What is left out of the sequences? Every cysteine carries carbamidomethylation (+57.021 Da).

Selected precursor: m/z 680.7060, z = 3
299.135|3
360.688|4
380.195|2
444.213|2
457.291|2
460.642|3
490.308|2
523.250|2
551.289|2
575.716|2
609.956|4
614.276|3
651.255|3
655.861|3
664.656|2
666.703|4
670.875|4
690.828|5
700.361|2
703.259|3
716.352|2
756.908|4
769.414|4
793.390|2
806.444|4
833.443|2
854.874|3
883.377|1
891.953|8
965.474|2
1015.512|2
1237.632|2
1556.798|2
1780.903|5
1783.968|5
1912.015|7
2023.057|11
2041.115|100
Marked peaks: 670.875 = y12^2; 756.908 = y14^2; 806.444 = y15^2; 1783.968 = y17; 1912.015 = y18; 700.361 = b7; 833.443 = b16^2; 1780.903 = b17
Putative peptide: KQATVGDVNTDRPGLLDLK [90%]
Modified residues: none | Calculated mass: 2039.1011 Da | Mass error: -2.4 ppm | Cleavages seen: 7 of 18 | Source protein: Acyl-CoA-binding protein (Dbi, P31786) | Location: 33-51 | Measured neutral mass: 2039.096 Da | Stretches of unproven order: A3-T4, G6-D7, V8-L16, L18-K19

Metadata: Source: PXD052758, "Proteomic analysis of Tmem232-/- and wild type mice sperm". Species: Mus musculus. The sample: material: sperm from caudal epididymis; time: 8 weeks old; multiplexed genotypes: Tmem232 knockout and wild type. The enzyme used for digestion was trypsin. Instrument for these spectra: timsTOF Pro. Multiply charged fragments may be listed at their singly charged m/z, since the data were charge-deconvoluted.